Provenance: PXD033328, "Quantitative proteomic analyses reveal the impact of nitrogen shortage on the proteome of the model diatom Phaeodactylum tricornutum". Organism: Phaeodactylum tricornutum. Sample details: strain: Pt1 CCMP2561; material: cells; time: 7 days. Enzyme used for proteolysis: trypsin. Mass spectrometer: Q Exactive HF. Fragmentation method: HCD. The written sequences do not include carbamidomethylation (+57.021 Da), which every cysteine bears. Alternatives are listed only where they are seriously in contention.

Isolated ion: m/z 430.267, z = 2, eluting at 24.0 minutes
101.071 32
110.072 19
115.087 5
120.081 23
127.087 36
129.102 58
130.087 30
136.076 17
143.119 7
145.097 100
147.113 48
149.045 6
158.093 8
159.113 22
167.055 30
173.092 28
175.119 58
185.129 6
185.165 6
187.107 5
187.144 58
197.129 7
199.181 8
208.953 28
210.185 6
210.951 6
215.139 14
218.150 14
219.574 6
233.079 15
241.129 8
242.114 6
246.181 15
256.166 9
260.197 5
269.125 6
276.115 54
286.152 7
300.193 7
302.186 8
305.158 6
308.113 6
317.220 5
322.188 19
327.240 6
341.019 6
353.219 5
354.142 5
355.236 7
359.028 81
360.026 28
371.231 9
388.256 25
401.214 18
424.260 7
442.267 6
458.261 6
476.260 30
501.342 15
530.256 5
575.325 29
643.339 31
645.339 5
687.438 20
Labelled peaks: 147.11 [y(1)] | 246.18 [y(2)] | 317.22 [y(3)] | 388.26 [y(4)] | 501.34 [y(5)] | 687.44 [y(7)] | 173.09 [b(2)] | 129.10 [y(1)-H2O] | 130.09 [y(1)-NH3] | 300.19 [y(3)-NH3] | 371.23 [y(4)-NH3] | 242.11 [b(3)-H2O] | 145.10 [a(2)] | 256.17 [internal IAA] | 355.24 [internal VIAA]
Top hit: TASVIAAVK (99%)
Formula: C38H70N10O12
Matched intensity: 32%
Bonds covered: 6 of 8
Organism: Phaeodactylum tricornutum
Measured neutral mass: 858.519 Da